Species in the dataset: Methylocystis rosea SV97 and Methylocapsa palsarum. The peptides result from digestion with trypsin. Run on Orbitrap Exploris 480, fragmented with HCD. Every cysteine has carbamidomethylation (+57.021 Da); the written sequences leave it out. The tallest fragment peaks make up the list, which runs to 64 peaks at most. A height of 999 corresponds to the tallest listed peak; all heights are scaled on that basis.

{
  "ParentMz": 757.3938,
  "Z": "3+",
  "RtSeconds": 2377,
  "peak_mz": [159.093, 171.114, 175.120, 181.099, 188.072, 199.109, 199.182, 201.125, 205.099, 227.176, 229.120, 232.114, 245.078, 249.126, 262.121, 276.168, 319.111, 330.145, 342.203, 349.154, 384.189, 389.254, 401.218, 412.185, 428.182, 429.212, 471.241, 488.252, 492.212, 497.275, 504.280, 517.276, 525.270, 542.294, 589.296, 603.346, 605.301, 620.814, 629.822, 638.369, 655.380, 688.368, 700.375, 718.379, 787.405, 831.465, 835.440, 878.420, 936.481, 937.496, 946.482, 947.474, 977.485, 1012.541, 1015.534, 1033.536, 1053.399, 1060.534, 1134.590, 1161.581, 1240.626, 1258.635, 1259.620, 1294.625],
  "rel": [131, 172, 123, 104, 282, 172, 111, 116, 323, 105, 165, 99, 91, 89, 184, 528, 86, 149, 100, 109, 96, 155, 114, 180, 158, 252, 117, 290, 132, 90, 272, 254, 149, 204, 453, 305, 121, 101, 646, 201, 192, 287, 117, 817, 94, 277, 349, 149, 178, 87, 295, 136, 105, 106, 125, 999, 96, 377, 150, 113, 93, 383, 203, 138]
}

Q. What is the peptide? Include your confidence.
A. SGANVLLLDEPTNDLDVDTLR (near certain, 99%)

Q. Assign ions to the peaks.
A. y1 175.120, b4 330.145, int LLD 342.203, y3 389.254, a5 401.218, b5-17 412.185, int PTND 428.182, b5 429.212, y4 504.280, b6-17 525.270, b6 542.294, y5 603.346, y11-18^2 620.814, y11^2 629.822, b7 655.380, y6-18 700.375, y6 718.379, y7 831.465, y8 946.482, b10 1012.541, y9 1060.534, y10 1161.581, y11-18 1240.626, y11 1258.635

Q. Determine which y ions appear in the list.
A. y1, y3, y4, y5, y6, y7, y8, y9, y10 and y11.

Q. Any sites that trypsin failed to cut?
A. No.